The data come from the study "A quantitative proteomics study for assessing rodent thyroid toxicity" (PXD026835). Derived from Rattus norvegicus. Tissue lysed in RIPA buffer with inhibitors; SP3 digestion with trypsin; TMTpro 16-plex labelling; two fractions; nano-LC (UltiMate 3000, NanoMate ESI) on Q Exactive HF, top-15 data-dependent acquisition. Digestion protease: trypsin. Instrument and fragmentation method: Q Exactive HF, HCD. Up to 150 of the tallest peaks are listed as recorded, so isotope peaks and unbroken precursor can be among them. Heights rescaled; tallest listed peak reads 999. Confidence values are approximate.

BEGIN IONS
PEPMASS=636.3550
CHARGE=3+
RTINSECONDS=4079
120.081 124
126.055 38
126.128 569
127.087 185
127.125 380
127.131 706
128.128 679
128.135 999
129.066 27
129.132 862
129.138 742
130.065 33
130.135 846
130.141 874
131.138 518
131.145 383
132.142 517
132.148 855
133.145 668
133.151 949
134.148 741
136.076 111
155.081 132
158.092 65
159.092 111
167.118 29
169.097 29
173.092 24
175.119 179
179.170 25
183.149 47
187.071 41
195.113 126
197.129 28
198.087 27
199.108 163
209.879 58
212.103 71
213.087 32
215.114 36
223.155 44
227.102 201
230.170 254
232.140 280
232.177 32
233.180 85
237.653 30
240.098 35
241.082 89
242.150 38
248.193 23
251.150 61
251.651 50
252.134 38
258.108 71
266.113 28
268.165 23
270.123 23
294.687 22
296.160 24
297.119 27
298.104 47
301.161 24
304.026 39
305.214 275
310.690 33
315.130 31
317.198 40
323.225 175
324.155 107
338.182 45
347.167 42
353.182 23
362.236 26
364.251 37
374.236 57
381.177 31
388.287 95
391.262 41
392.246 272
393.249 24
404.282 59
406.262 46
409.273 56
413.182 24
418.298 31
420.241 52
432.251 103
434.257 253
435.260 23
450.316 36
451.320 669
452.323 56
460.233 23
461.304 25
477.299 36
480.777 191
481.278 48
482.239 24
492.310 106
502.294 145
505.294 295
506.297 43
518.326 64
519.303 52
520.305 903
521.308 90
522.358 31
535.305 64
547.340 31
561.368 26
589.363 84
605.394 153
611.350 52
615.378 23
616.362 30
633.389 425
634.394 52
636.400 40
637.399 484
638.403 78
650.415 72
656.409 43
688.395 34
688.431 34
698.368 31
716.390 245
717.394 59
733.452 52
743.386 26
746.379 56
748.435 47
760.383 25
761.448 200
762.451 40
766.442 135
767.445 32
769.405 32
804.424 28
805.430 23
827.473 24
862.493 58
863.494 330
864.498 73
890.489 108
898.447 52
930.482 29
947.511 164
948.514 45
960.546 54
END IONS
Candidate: (+304.21)-SQLQEGPPEWK(+304.21) - 99%
Precursor error: -0.7 ppm | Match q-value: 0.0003 | Precursor neutral mass: 1906.043 Da
Assigned peaks: 126.13 is reporter ion, 127.09 is int(GP-28), 127.13 is reporter ion, 127.13 is reporter ion, 128.13 is reporter ion, 128.14 is reporter ion, 129.13 is reporter ion, 129.14 is reporter ion, 130.14 is reporter ion, 130.14 is reporter ion, 131.14 is reporter ion, 131.15 is reporter ion, 132.14 is reporter ion, 132.15 is reporter ion, 133.15 is reporter ion, 133.15 is reporter ion, 134.15 is reporter ion, 155.08 is int(GP), 159.09 is Imm-W, 167.12 is int(PP-28), 187.07 is int(EG), 195.11 is int(PP), 199.11 is int(PE-28), 227.10 is int(PE), 240.10 is int(QE-18), 242.15 is int(QL), 252.13 is int(GPP), 258.11 is int(QE), 297.12 is int(QEG-18), 305.21 is cleaved tag, 310.69 is y2-17(2+), 315.13 is int(QEG), 324.16 is int(PPE), 364.25 is a1, 381.18 is int(EGPP), 392.25 is b1, 393.25 is b1 isotope, 413.18 is int(PEW), 432.25 is y4(2+), 451.32 is y1, 452.32 is y1 isotope, 480.78 is y5(2+), 481.28 is y5(2+) isotope, 492.31 is a2, 502.29 is b2-18, 520.31 is b2, 521.31 is b2 isotope, 605.39 is a3, 615.38 is b3-18, 616.36 is b3-17, 633.39 is b3, 634.39 is b3 isotope, 733.45 is a4, 748.44 is y3-18, 761.45 is b4, 762.45 is b4 isotope, 766.44 is y3, 767.45 is y3 isotope, 862.49 is a5, 863.49 is y4, 864.50 is y4 isotope, 890.49 is b5, 930.48 is b6-17, 947.51 is b6, 948.51 is b6 isotope, 960.55 is y5